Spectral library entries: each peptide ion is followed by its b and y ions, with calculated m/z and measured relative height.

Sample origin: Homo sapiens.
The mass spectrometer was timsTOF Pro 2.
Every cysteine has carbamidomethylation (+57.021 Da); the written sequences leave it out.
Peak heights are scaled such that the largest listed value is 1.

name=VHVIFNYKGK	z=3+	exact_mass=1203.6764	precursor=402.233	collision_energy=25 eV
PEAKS
	336.203,1.00 [b3]
	449.287,0.75 [b4]
	237.135,0.54 [b2]
	609.336,0.45 [y5]
	501.282,0.40 [b8 2+]
	596.355,0.40 [b5]
	495.293,0.39 [y4]
	756.404,0.35 [y6]
	869.488,0.29 [y7]
	332.229,0.27 [y3]
	204.134,0.27 [y2]

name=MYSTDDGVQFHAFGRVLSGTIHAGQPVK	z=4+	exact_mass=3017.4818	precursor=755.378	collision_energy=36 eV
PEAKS
	368.709,1.00 [y7 2+]
	869.492,0.79 [y17 2+]
	471.293,0.62 [y4]
	1153.630,0.58 [y22 2+]
	1144.462,0.56 [b10]
	382.143,0.55 [b3]
	736.410,0.54 [y7]
	528.314,0.53 [y5]
	731.928,0.53 [y14 2+]
	833.973,0.50 [y16 2+]
	760.439,0.48 [y15 2+]
	604.343,0.46 [y12 2+]
	295.111,0.44 [b2]
	343.234,0.43 [y3]
	599.351,0.43 [y6]
	598.218,0.41 [b5]
	1011.555,0.38 [y19 2+]
	938.021,0.37 [y18 2+]
	1075.584,0.35 [y20 2+]
	1207.679,0.34 [y12]
	950.542,0.29 [y9]
	1094.595,0.24 [y11]
	1007.563,0.15 [y10]

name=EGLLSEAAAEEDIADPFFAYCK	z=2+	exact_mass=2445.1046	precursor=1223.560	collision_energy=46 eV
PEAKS
	932.433,1.00 [y7]
	1328.622,0.85 [b13]
	629.314,0.69 [b6]
	1100.511,0.69 [b11]
	541.244,0.64 [y4]
	307.143,0.62 [y2]
	1675.731,0.57 [y14]
	971.468,0.56 [b10]
	1047.460,0.53 [y8]
	1231.582,0.53 [y10]
	470.207,0.51 [y3]
	1118.498,0.47 [y9]
	842.425,0.46 [b9]
	771.388,0.43 [b8]
	1346.609,0.33 [y11]
	1399.659,0.17 [b14]

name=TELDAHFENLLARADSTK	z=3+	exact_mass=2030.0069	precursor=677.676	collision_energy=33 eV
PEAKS
	751.392,1.00 [y13 2+]
	786.910,0.83 [y14 2+]
	682.862,0.65 [y12 2+]
	900.966,0.65 [y16 2+]
	335.193,0.62 [y3]
	231.098,0.56 [b2]
	677.358,0.53 [y6]
	892.434,0.47 [b16 2+]
	844.424,0.43 [y15 2+]
	848.918,0.43 [b15 2+]
	667.305,0.40 [b6]
	530.246,0.39 [b5]
	942.958,0.39 [b17 2+]
	974.563,0.39 [y9]
	459.209,0.38 [b4]
	609.328,0.38 [y11 2+]
	529.233,0.37 [b9 2+]
	748.395,0.36 [y7]
	1057.458,0.35 [b9]
	642.317,0.30 [b11 2+]
	1217.648,0.30 [y11]
	544.807,0.28 [y10 2+]
	1088.606,0.27 [y10]
	791.405,0.20 [b14 2+]
	1364.717,0.17 [y12]
	677.836,0.09 [b12 2+]

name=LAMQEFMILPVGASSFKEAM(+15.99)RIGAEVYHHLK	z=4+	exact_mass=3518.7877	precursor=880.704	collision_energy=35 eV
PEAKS
	835.428,1.00 [y14 2+]
	573.270,0.88 [b5]
	720.339,0.78 [b6]
	444.228,0.43 [b4]
	851.379,0.39 [b7]
	964.463,0.39 [b8]
	316.169,0.36 [b3]
	1077.547,0.29 [b9]
	1222.131,0.26 [y22 2+]
	996.526,0.15 [y8]
	1273.668,0.15 [b11]
	1016.525,0.08 [y17 2+]

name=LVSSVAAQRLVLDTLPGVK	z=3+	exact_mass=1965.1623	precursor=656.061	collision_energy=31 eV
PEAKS
	877.512,1.00 [y17 2+]
	740.946,0.44 [y14 2+]
	833.996,0.41 [y16 2+]
	486.292,0.32 [b5]
	213.160,0.30 [b2]
	303.203,0.28 [y3]
	927.046,0.23 [y18 2+]
	790.480,0.23 [y15 2+]
	400.255,0.20 [y4]
	842.498,0.20 [y8]
	705.427,0.20 [y13 2+]
	300.192,0.19 [b3]
	669.909,0.19 [y12 2+]
	614.387,0.18 [y6]
	605.880,0.17 [y11 2+]
	729.414,0.17 [y7]
	1025.610,0.17 [b10]
	941.567,0.16 [y9]
	513.340,0.15 [y5]
	832.491,0.15 [b16 2+]
	387.224,0.14 [b4]
	912.526,0.13 [b9]
	756.425,0.12 [b8]
	1124.679,0.10 [b11]
	557.329,0.07 [b6]
	1579.953,0.07 [y15]

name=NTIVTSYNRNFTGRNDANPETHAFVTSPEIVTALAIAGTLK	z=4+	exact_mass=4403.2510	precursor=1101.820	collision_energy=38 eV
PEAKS
	673.424,1.00 [y7]
	786.508,0.78 [y8]
	857.545,0.67 [y9]
	1057.662,0.64 [y11]
	1252.089,0.44 [b22 2+]
	1396.841,0.35 [y14]
	1483.873,0.35 [y15]
	1170.746,0.32 [y12]
	958.593,0.27 [y10]
	529.298,0.09 [b5]

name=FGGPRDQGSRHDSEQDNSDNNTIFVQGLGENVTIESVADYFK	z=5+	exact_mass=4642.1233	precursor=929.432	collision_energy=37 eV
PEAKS
	829.409,1.00 [y7]
	871.436,0.88 [y16 2+]
	1058.533,0.78 [y19 2+]
	636.330,0.75 [y11 2+]
	598.289,0.73 [b11 2+]
	1172.583,0.73 [y10]
	643.309,0.70 [y5]
	572.271,0.69 [y4]
	630.299,0.65 [b6]
	536.271,0.63 [y9 2+]
	294.181,0.61 [y2]
	655.803,0.61 [b12 2+]
	1043.434,0.61 [b19 2+]
	1208.001,0.60 [b22 2+]
	1536.693,0.59 [b28 2+]
	1338.077,0.58 [b24 2+]
	586.795,0.57 [y10 2+]
	1264.543,0.57 [b23 2+]
	757.872,0.57 [y13 2+]
	935.465,0.56 [y17 2+]
	742.377,0.55 [y6]
	1157.477,0.52 [b21 2+]
	958.452,0.51 [y8]
	1571.759,0.50 [y14]
	1071.536,0.49 [y9]
	902.411,0.45 [b9]
	827.869,0.42 [b15 2+]
	1451.640,0.41 [b26 2+]
	1385.695,0.41 [y12]
	984.999,0.40 [y18 2+]
	1387.611,0.40 [b25 2+]
	885.383,0.38 [b16 2+]
	1115.076,0.38 [y20 2+]
	763.840,0.34 [b14 2+]
	786.383,0.20 [y14 2+]
	842.925,0.18 [y15 2+]
	1271.652,0.16 [y11]
	1058.513,0.13 [b10]

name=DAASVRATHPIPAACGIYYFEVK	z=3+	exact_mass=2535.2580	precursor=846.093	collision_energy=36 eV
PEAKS
	560.299,1.00 [b11 2+]
	679.862,0.55 [b14 2+]
	709.345,0.49 [y12 2+]
	1146.049,0.46 [b21 2+]
	1140.086,0.40 [y20 2+]
	503.757,0.39 [b10 2+]
	608.825,0.37 [b12 2+]
	671.347,0.35 [b7]
	1320.629,0.33 [y11]
	814.413,0.32 [y14 2+]
	848.419,0.32 [y6]
	1119.591,0.30 [b11]
	455.230,0.27 [b9 2+]
	1249.592,0.26 [y10]
	1007.994,0.25 [b19 2+]
	909.454,0.24 [b9]
	522.292,0.23 [y4]
	844.930,0.22 [b17 2+]
	1417.682,0.17 [y12]
	1178.555,0.12 [y9]
	772.395,0.08 [b8]

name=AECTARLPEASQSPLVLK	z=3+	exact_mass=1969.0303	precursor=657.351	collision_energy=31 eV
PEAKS
	450.224,1.00 [b8 2+]
	584.832,0.76 [y11 2+]
	805.467,0.71 [y15 2+]
	754.943,0.67 [y14 2+]
	593.780,0.64 [b11 2+]
	701.325,0.55 [b13 2+]
	885.483,0.52 [y16 2+]
	871.525,0.50 [y8]
	719.425,0.48 [y13 2+]
	1028.483,0.46 [b9]
	514.745,0.44 [b9 2+]
	569.402,0.42 [y5]
	784.493,0.42 [y7]
	689.304,0.41 [b6]
	950.004,0.40 [y17 2+]
	656.434,0.36 [y6]
	942.562,0.34 [y9]
	1099.520,0.16 [b10]
	802.388,0.05 [b7]

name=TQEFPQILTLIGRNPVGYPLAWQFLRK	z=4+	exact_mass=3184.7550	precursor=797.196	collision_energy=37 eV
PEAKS
	359.156,1.00 [b3]
	579.843,0.61 [y9 2+]
	1171.678,0.50 [y20 2+]
	1061.625,0.39 [y8]
	951.529,0.34 [y16 2+]
	506.225,0.34 [b4]
	844.420,0.31 [b7]
	230.114,0.26 [b2]
	1248.176,0.26 [b22 2+]
	1292.250,0.26 [y22 2+]
	749.425,0.26 [b13 2+]
	1115.136,0.25 [y19 2+]
	416.298,0.23 [y3]
	691.425,0.21 [y5]
	1155.136,0.20 [b21 2+]
	1158.678,0.20 [y9]
	877.504,0.20 [y6]
	1008.070,0.20 [y17 2+]
	948.541,0.19 [y7]
	1228.220,0.18 [y21 2+]
	1058.552,0.18 [b9]
	563.366,0.17 [y4]
	1341.741,0.17 [b12]
	1378.763,0.16 [y11]
	1064.613,0.13 [y18 2+]
	731.336,0.12 [b6]
	1171.636,0.10 [b10]

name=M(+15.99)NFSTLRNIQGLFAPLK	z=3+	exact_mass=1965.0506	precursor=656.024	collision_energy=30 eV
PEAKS
	735.943,1.00 [y13 2+]
	852.993,0.96 [y15 2+]
	262.086,0.72 [b2]
	357.250,0.69 [y3]
	685.419,0.69 [y12 2+]
	490.735,0.66 [b8 2+]
	611.306,0.56 [b10 2+]
	769.893,0.54 [b13 2+]
	696.359,0.50 [b12 2+]
	409.154,0.47 [b3]
	428.287,0.44 [y4]
	1093.546,0.44 [b9]
	628.877,0.44 [y11 2+]
	910.015,0.41 [y16 2+]
	639.817,0.36 [b11 2+]
	779.459,0.31 [y14 2+]
	873.519,0.30 [y8]
	745.461,0.26 [y7]
	688.439,0.24 [y6]
	547.277,0.22 [b9 2+]

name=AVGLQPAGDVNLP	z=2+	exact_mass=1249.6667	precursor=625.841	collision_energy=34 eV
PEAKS
	341.218,1.00 [b4]
	228.134,0.76 [b3]
	469.277,0.69 [b5]
	1023.547,0.60 [y10]
	910.463,0.49 [y9]
	782.404,0.45 [y8]

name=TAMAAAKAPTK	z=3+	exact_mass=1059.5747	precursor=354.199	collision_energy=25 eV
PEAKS
	308.195,1.00 [y6 2+]
	379.232,0.91 [y8 2+]
	343.713,0.87 [y7 2+]
	444.752,0.69 [y9 2+]
	345.213,0.52 [y3]
	686.420,0.49 [y7]
	757.457,0.46 [y8]
	304.133,0.45 [b3]
	416.250,0.40 [y4]
	248.160,0.39 [y2]
	615.382,0.21 [y6]
	544.345,0.12 [y5]